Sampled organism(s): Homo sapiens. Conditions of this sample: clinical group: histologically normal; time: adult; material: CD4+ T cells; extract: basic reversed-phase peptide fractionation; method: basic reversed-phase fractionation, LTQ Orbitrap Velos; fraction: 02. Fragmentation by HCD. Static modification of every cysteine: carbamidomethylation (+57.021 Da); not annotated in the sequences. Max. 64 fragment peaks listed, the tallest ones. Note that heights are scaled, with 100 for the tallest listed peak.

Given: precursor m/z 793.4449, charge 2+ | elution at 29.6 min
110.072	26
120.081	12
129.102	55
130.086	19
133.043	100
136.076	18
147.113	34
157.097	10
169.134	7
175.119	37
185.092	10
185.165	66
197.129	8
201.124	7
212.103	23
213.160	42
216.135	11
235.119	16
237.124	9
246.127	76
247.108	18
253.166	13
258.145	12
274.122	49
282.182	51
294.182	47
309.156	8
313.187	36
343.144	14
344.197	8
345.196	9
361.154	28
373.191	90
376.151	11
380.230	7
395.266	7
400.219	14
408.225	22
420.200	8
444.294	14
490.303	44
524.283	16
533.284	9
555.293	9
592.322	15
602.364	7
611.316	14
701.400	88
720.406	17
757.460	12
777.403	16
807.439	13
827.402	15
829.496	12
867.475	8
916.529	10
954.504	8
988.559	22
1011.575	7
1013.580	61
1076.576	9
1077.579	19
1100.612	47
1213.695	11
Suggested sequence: VLCISPSKPNPVFK (confidence 0.99)
PTMs: only the fixed ones; Molecular formula: C73H120N18O19S; Bonds covered: 10 of 13; Protein's organism: Homo sapiens; Neutral mass: 1584.875 Da
Interpreted peaks: 133.043 -> imm(C(cam)), 373.191 -> b3, 701.400 -> y6, 185.165 -> a2, 1013.580 -> y9, 129.102 -> y1-H2O, 1100.612 -> y10, 294.182 -> y2, 490.303 -> y4, 213.160 -> b2, 313.187 -> internal PSK, 147.113 -> y1, 361.154 -> internal CIS, 408.225 -> internal PNPV, 130.086 -> y1-NH3, 524.283 -> internal PSKPN, 343.144 -> internal CIS-H2O, 400.219 -> internal SPSK, 120.081 -> imm(F), 829.496 -> y7, 1213.695 -> y11, 916.529 -> y8, 345.196 -> a3, 555.293 -> b5-H2O, 344.197 -> internal PVF, 309.156 -> internal PNP, 867.475 -> b8-H2O